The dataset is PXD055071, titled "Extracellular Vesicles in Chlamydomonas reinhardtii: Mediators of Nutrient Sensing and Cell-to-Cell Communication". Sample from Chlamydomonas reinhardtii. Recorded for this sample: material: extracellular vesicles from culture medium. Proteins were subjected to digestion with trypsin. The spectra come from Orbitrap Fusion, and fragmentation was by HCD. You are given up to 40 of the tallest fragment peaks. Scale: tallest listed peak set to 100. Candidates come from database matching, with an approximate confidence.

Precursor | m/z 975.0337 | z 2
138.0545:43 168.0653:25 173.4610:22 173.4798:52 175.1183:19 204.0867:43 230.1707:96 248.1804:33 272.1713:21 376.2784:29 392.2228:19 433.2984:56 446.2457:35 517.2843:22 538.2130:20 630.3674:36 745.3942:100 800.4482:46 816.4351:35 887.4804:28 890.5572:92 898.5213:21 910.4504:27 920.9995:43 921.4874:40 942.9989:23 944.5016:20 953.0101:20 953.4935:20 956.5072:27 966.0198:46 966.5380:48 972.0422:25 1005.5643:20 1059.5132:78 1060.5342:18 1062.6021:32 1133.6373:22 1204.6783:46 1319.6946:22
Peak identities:
| m/z | ion |
|---|---|
| 745.3942 | b5 |
| 230.1707 | tag ion |
| 890.5572 | y7 |
| 1059.5132 | b9 |
| 433.2984 | y2 |
| 966.5380 | p-NH3++ |
| 966.0198 | p-H2O++ |
| 1204.6783 | y11 |
| 630.3674 | b4 |
| 816.4351 | b6 |
| 446.2457 | b2 |
| 1062.6021 | y9 |
| 376.2784 | y1 |
| 887.4804 | b7 |
| 1133.6373 | y10 |
| 1319.6946 | y12 |
| 517.2843 | b3 |
| 1005.5643 | y8 |
| 944.5016 | b8 |
Candidate: [TMT6plex]-TDALDAAGN[Deamidated]TTAAIGK[TMT6plex] - 99%
Modified residues: a TMT 6/10/11-plex tag on the N-terminus, deamidation on N9 and a TMT 6/10/11-plex tag on K16 | Calculated monoisotopic mass: 1948.0519 Da | Precursor mass error: +0.5 ppm | Backbone bonds with an ion: 10 of 15